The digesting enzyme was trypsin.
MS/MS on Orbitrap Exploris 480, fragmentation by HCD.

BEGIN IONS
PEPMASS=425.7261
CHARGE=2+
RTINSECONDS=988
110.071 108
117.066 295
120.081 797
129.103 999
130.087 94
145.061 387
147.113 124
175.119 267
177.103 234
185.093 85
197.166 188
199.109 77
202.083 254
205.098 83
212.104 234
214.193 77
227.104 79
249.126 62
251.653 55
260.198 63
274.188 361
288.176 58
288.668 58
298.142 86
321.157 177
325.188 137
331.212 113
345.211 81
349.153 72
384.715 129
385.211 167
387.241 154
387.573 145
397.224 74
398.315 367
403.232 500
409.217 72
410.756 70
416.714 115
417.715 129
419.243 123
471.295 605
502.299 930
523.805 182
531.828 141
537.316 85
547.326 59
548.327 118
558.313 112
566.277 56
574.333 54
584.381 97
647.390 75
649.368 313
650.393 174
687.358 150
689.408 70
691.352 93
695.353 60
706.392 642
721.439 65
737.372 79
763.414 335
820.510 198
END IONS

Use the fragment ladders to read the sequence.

The 2+ precursor ion, m/z 425.7261, has neutral mass 849.438 Da.

Start at 19.018 (water plus a proton) and follow the y series from the C-terminus:
y1 175.119: +156.101 = R
y2 274.188: +99.069 = V
y3 403.232: +129.044 = E
y4 502.299: +99.067 = V
y5 649.368: +147.069 = F
y6 706.392: +57.024 = G
y7 763.414: +57.022 = G
From the final y ion to the full peptide (MH+): 87.03 = S

b ions, from the N-terminus, starting at a proton (1.007):
b2 145.061: +144.054 = a gap, perhaps G + S
b3 202.083: +57.022 = G
b4 349.153: +147.070 = F

Record: peptide SGGFVEVR, matched; mass 849.434 Da, calculated.

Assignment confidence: 0.99
Marked peaks:
- 117.07: a2
- 120.08: Imm-F
- 145.06: b2
- 175.12: y1
- 177.10: internal GF-CO
- 202.08: b3
- 205.10: internal GF
- 251.65: y4++
- 274.19: y2
- 321.16: a4
- 325.19: y5++
- 349.15: b4
- 403.23: y3
- 502.30: y4
- 649.37: y5
- 706.39: y6
- 763.41: y7